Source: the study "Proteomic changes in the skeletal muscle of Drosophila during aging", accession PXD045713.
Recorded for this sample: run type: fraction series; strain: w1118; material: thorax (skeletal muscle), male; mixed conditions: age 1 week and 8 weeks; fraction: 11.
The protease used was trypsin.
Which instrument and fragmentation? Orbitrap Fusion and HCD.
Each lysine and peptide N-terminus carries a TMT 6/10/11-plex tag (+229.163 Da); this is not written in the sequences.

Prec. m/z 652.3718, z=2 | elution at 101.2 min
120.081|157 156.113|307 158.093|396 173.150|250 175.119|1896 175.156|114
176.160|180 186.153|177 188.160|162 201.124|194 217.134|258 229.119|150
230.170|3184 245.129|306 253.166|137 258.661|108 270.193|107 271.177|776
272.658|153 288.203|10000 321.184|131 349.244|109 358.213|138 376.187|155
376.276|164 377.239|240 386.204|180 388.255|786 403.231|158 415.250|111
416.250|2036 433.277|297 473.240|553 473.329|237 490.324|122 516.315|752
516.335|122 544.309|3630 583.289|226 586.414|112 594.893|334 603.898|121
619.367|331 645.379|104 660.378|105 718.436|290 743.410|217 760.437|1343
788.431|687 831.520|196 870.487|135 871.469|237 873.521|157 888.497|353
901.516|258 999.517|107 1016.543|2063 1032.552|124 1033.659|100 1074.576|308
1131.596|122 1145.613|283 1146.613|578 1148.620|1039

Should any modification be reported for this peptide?
Negative.

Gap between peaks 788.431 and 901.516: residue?
Subtraction gives 113.085, which matches the residue mass of leucine or isoleucine (L/I) (113.084).

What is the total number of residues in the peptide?
The peptide has 8 residues.

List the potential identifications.
WQPFLDLR (0.99)

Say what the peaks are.
288.20	y2
544.31	b2
230.17	whole tag
1016.54	b6
416.25	b1
175.12	y1
760.44	y6
388.26	a1
271.18	y2-NH3
516.32	y4
788.43	b4
473.24	int(PFLD)
158.09	y1-NH3
888.50	y7
245.13	int(PF)
217.13	int(PF-CO)
901.52	b5
871.47	y7-NH3
743.41	y6-NH3
201.12	int(LD-CO)
386.20	y3-NH3
403.23	y3
120.08	imm(F)
873.52	a5
376.19	int(FLD)
229.12	int(LD)
358.21	int(PFL)
870.49	y7-H2O
258.66	y4^2+
270.19	y2-H2O
999.52	b6-NH3
645.38	y5-H2O